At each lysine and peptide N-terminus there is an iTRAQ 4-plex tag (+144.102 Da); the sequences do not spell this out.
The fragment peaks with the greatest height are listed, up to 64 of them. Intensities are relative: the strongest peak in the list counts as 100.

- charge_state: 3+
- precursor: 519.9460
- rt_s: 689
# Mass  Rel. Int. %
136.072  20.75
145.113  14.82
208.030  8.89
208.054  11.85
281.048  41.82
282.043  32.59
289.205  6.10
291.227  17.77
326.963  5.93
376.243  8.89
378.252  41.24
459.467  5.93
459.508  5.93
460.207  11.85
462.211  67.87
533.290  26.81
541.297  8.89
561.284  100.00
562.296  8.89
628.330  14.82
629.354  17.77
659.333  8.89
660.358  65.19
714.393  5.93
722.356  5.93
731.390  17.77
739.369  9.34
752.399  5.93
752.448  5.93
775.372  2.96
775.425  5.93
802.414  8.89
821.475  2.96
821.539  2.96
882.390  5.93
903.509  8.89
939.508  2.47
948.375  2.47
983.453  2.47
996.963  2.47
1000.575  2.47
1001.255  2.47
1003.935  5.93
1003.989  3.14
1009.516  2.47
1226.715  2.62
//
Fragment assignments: 378.252 -> y2 +SK, 541.297 -> y3 +Y, 628.330 -> y4 +S, 462.211 -> b3 +GME, 561.284 -> b4 +V, 660.358 -> b5 +V, 731.390 -> b6 +A, 802.414 -> b7 +A, 739.369 -> y5-17, 533.290 -> a4, 145.113 -> tag ion, 562.296 -> b4+i
Peptide: GMEVVAAQSYSK - near certain, 99%
Mods: only the fixed ones; Elemental formula: C62[13C]6H112N16[15N]2O21S; Monoisotopic mass: 1556.8112 Da; Intensity explained: 57%; Backbone bonds with an ion: 8 of 11; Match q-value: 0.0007; Order taken from the database: G1-E3, S11-K12

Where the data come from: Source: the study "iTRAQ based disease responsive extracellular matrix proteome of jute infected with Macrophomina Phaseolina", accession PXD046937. The biological material was derived from Corchorus olitorius. The protease here was trypsin. Spectra from TripleTOF 6600.